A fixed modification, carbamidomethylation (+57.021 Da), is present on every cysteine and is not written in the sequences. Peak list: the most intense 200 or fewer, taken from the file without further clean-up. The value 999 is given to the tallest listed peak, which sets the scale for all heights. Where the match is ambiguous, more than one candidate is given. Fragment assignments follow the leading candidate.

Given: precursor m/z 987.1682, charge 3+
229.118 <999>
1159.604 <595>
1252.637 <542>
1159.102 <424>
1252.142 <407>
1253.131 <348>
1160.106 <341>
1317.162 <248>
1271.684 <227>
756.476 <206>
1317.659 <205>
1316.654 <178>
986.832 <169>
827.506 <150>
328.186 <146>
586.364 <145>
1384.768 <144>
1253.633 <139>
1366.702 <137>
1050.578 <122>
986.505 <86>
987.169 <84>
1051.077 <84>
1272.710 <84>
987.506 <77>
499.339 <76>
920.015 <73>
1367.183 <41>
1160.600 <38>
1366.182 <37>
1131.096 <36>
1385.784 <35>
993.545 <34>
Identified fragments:
mz,ion
499.339,y4
586.364,y5 +S
756.476,y7 +GL
827.506,y8 +A
1271.684,y12
1384.768,y13 +I
920.015,y17^2
993.545,y18^2 +F
1050.578,y19^2 +N
1159.102,y21^2 +GC
1252.142,y23^2 +GE
1316.654,y24^2 +E
1366.182,y25^2 +V
229.118,b2 +VE
328.186,b3 +V
987.169,prec^3
987.506,prec^3 M+1
1051.077,y19^2 M+1
1159.604,y21^2 M+1
1160.106,y21^2 M+2
1160.600,y21^2 M+3
1252.637,y23^2 M+1
1253.131,y23^2 M+2
1253.633,y23^2 M+3
1317.162,y24^2 M+1
1317.659,y24^2 M+2
Ranking:
1. VEVEGEGCNFQLNVISDELAGLSPVKR, 99%
Mods: only the fixed ones; Elemental formula: C127H207N35O44S; Calculated mass: 2958.4757 Da; Bond coverage: 13 of 26; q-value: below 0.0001; Precursor neutral mass: 2958.483 Da; Order not fixed by the main ion series: V1-E2, G5-E6, G7-C8, Q11-V14, S16-L19, G21-L22, P24-R27

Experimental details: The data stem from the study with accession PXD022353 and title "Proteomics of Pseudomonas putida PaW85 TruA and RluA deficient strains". The sample was prepared from Pseudomonas putida KT2440. The sample: strain: PaW85 (KT2440 isogenic); material: whole cells; genotype: rluA deletion; medium: M9 glucose + casamino acids; time: mid-log phase. Proteins were proteolysed with trypsin. The mass spectrometer used for acquisition was LTQ Orbitrap XL.